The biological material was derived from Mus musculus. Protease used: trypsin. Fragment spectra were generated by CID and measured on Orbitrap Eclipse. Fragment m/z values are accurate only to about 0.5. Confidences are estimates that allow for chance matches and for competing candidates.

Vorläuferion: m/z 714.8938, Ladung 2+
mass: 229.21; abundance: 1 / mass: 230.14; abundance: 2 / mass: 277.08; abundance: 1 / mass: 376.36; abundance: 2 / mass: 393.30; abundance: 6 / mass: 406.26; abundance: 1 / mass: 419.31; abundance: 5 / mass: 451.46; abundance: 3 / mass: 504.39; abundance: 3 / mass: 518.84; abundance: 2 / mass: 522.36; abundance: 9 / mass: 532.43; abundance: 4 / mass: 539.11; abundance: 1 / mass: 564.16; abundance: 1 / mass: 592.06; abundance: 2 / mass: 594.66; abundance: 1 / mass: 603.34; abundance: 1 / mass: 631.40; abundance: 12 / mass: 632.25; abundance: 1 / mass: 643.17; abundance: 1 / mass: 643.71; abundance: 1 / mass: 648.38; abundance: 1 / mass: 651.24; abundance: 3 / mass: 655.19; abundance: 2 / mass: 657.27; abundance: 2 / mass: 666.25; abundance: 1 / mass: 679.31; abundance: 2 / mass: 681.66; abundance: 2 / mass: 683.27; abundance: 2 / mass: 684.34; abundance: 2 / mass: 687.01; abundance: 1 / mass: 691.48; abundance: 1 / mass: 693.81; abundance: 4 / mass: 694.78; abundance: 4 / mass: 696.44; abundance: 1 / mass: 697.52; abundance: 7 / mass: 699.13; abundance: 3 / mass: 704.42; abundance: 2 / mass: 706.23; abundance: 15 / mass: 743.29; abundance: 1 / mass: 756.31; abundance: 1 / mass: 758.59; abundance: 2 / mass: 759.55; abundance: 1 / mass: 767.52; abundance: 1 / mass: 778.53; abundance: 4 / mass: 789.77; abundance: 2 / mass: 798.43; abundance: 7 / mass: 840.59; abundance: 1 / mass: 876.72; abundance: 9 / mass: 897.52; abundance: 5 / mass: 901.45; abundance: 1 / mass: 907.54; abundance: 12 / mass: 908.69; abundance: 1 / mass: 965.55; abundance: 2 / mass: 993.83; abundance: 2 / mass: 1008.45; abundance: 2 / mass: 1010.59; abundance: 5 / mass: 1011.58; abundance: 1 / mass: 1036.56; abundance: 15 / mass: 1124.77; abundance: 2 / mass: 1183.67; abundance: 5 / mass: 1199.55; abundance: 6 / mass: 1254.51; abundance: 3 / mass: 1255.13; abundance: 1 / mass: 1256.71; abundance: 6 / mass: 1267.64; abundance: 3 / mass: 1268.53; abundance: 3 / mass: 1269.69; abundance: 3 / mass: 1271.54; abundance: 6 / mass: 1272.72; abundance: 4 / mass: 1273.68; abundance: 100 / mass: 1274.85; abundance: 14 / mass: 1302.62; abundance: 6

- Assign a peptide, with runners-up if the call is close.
    [TMTpro]-NLVFEEFAR, probability 99%

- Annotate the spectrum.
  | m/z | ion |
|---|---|
| 706.23 | precursor-H2O++ |
| 1036.56 | b6+ |
| 631.40 | b3+ |
| 907.54 | b5+ |
| 522.36 | y4+ |
| 798.43 | y6+ |
| 393.30 | y3+ |
| 1183.67 | b7+ |
| 897.52 | y7+ |
| 1010.59 | y8+ |
| 419.31 | b1+ |
| 532.43 | b2+ |
| 778.53 | b4+ |
| 651.24 | y5+ |
| 376.36 | y3-NH3+ |
| 1011.58 | y8+ 13C |
| 908.69 | b5+ 13C |
| 632.25 | b3+ 13C |

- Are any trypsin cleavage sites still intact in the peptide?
  Zero missed sites.

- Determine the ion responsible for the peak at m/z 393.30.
  m/z 393.30 represents y3+, namely the last 3 residues (FAR), charge 1+.

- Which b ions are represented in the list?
  b1, b2, b3, b4, b5, b6 and b7.